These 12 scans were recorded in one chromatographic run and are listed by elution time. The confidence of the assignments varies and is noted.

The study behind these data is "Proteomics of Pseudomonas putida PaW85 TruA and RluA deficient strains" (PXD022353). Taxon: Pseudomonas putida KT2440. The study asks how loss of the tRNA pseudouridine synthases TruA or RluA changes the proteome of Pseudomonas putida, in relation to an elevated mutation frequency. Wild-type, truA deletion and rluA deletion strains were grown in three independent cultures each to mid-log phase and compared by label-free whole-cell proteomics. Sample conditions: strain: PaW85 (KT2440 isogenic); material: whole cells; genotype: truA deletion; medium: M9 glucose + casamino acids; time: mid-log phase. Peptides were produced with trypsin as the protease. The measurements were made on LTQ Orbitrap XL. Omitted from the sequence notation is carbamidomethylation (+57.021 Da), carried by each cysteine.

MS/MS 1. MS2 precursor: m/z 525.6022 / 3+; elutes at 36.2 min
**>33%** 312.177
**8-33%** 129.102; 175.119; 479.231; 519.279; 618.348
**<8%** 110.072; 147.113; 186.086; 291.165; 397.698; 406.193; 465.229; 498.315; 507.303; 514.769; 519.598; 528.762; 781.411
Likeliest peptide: AEKRGDHYVLN(+0.98)GSK 90%
Cleavages seen: 6 of 13
Assignments: Imm-H = 110.072 | y1-H2O = 129.102 | y1 = 147.113 | y3 = 291.165 | b7²⁺ = 397.698 | y4 = 406.193 | b8²⁺ = 479.231 | y5 = 519.279 | prec-H2O³⁺ = 519.598 | b9²⁺ = 528.762 | y6 = 618.348 | y7 = 781.411

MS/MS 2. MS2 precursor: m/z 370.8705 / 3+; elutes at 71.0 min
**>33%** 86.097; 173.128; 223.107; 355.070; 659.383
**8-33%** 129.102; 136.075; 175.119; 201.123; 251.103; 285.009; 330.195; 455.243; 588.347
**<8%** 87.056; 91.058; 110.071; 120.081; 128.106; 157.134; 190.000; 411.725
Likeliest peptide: SISYAGLKDR as its M+1 isotope 65% / TVSYAGLKDR as its M+1 isotope 30%
Assignments, assuming the first: Imm-L/I = 86.097 | Imm-Y = 136.075 | a2 = 173.128 | y1 = 175.119 | b2 = 201.123 | internal SY-CO = 223.107 | internal SY = 251.103 | y6²⁺ = 330.195 | y7²⁺ = 411.725 | y8²⁺ = 455.243 | y5 = 588.347 | y6 = 659.383

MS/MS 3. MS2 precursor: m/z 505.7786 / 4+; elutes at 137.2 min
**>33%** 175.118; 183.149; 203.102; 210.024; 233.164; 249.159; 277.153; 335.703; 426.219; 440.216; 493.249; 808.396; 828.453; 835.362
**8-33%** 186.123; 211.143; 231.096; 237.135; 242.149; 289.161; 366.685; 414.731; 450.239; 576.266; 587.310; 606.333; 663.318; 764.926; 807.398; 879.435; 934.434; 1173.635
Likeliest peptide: LFTEVAGKPTFPEDALKR as its M+1 isotope 60%
Assignments: y1 = 175.118 | a2 = 233.164 | y7²⁺ = 414.731 | y10²⁺ = 587.310 | y14²⁺ = 764.926 | y7 = 828.453

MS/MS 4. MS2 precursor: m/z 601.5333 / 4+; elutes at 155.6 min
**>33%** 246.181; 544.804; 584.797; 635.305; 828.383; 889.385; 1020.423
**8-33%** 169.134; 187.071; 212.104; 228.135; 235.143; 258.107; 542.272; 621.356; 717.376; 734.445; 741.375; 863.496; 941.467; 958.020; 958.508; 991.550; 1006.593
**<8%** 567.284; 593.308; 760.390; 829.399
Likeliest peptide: GFRYSYDMLGEAALTEHDAQK as its M+1 isotope 90%
Cleavages seen: 6 of 20
Assignments: internal GEA = 258.107 | y10²⁺ = 542.272 | y12²⁺ = 635.305 | y7 = 828.383 | b7 = 889.385 | y8 = 941.467 | b8 = 1020.423

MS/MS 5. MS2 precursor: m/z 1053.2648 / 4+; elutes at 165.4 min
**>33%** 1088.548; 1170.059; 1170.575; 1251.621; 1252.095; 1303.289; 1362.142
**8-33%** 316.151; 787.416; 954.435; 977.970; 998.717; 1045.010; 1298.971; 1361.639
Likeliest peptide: ISTPEQLKQFDAQGYYYSAEQSKPDHLVFLRDHPAE as its M+2 isotope 55%
Assignments: y3 = 316.151 | y18²⁺ = 1045.010 | y19²⁺ = 1088.548 | y20²⁺ = 1170.059 | y21²⁺ = 1251.621 | y23²⁺ = 1361.639 | y23²⁺ M+1 = 1362.142

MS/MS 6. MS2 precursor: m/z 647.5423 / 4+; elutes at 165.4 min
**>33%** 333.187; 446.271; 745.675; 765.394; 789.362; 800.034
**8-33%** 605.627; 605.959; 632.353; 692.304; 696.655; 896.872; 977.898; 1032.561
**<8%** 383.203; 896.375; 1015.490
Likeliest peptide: GMYFTGDGARRDEDGYYWITGR as its M+1 isotope 90%
Cleavages seen: 9 of 21
Assignments: y3 = 333.187 | y4 = 446.271 | y15³⁺ = 605.627 | y15³⁺ M+1 = 605.959 | y5 = 632.353 | y18³⁺ = 696.655 | y19³⁺ = 745.675 | y20³⁺ = 800.034 | b16²⁺ = 896.375 | b16²⁺ M+1 = 896.872 | b17²⁺ = 977.898 | y8 = 1015.490

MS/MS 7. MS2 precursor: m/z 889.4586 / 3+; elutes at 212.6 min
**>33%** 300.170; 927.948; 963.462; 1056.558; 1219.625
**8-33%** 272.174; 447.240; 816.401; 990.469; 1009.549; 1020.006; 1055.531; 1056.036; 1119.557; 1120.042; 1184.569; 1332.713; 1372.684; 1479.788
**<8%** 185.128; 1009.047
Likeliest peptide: LALEQAIAPEWVDQVFEEHRQR as its M+2 isotope 90%
Cleavages seen: 6 of 21
Assignments: b2 = 185.128 | y14²⁺ = 927.948 | y15²⁺ = 963.462 | y16²⁺ = 1020.006 | y17²⁺ = 1055.531 | y17²⁺ M+1 = 1056.036 | y18²⁺ = 1119.557

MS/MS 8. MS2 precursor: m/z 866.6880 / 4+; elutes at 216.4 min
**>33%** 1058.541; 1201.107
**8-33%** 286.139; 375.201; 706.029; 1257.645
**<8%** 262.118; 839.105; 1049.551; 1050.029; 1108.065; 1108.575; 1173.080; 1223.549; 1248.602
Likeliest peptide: VGESAMLNFIGEVPAVDKVVAIGDCHLHHYGK as its M+1 isotope 60%
Assignments: internal NF = 262.118 | b3 = 286.139 | internal LNF = 375.201 | y19³⁺ = 706.029 | y19-NH3²⁺ = 1050.029 | y19²⁺ = 1058.541 | y20²⁺ = 1108.065 | y20²⁺ M+1 = 1108.575 | y22²⁺ = 1201.107 | y10 = 1223.549 | b12 = 1248.602 | y23²⁺ = 1257.645

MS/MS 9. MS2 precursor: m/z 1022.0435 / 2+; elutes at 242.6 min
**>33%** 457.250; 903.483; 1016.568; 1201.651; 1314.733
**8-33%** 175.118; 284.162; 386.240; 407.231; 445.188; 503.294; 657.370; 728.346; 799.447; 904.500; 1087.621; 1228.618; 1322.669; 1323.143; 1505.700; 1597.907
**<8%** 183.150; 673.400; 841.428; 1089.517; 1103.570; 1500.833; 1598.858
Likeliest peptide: LTDDPSVLNAITEAVTLNR as its M+1 isotope 99%
Cleavages seen: 10 of 18
Assignments: y1 = 175.118 | internal PSV = 284.162 | b4 = 445.188 | y4 = 503.294 | y6 = 673.400 | b7 = 728.346 | y15²⁺ = 799.447 | b8 = 841.428 | y8 = 903.483 | y9 = 1016.568 | y10 = 1087.621 | y11 = 1201.651 | y12 = 1314.733 | y14 = 1500.833 | y15 = 1597.907

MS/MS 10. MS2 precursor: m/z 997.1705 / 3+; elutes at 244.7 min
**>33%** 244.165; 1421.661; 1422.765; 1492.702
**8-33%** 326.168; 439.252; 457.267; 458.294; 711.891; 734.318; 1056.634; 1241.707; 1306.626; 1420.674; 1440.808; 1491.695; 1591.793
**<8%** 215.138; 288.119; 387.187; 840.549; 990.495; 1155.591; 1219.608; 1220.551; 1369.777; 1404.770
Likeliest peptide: FM(+15.99)GPEGVGNDSISQIAQNASEGLLVTLPK as its M+1 isotope 85%
Cleavages seen: 8 of 28
Assignments: y2 = 244.165 | internal ASE = 288.119 | internal SEGL = 387.187 | y4 = 458.294 | y14-H2O²⁺ = 711.891 | b7 = 734.318 | y8 = 840.549 | y10 = 1056.634 | y12 = 1241.707 | y13 = 1369.777 | y14 = 1440.808

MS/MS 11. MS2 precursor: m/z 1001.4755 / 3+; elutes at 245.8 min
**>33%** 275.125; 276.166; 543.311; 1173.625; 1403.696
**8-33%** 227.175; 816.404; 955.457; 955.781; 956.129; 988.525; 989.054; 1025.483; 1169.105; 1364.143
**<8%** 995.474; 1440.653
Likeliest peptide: HHVDEVVTVSTDEICAAIKDIYDDTR as its M+1 isotope 60%
Assignments: b2 = 275.125 | y2 = 276.166 | b7 = 816.404 | y25³⁺ = 955.457 | prec-NH3³⁺ = 995.474 | y8 = 1025.483 | y24²⁺ = 1364.143 | y12 = 1440.653

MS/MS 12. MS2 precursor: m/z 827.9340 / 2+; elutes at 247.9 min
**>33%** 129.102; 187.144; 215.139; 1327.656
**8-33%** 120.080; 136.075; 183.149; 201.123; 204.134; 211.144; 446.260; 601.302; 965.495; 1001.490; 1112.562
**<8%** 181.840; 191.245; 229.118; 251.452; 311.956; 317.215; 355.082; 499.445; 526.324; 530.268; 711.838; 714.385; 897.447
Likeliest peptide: TLLSQFEQYVQ(+0.98)LGK 95%
Cleavages seen: 7 of 13
Assignments: Imm-F = 120.080 | y1-H2O = 129.102 | Imm-Y = 136.075 | a2 = 187.144 | internal LS = 201.123 | y2 = 204.134 | b2 = 215.139 | internal VQ(+0.98) = 229.118 | y3 = 317.215 | y4 = 446.260 | y8 = 965.495 | y9 = 1112.562 | y11 = 1327.656